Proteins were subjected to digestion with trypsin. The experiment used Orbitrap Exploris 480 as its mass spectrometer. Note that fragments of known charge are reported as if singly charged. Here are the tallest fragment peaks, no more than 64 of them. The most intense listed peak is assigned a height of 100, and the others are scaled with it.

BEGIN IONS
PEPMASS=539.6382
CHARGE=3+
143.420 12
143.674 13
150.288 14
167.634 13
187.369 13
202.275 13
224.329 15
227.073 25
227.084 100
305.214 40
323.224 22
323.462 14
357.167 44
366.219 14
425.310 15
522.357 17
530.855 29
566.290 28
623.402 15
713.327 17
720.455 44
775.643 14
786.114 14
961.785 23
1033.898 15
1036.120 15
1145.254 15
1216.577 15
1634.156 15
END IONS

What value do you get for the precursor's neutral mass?
1615.893 Da [(m/z − 1.00728) × 3].

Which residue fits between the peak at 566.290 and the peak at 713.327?
They sit 147.037 apart, and that matches methionine (M) with oxidation (residue mass 147.035).

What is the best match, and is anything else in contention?
[TMTpro]-M[Oxidation]NM[Oxidation]LAPTAK[TMTpro]
Estimated confidence: very strong

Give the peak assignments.
intact tag = 305.214; y2 = 522.357; b2 = 566.290; y3 = 623.402; b3 = 713.327; y4 = 720.455

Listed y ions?
y2, y3 and y4.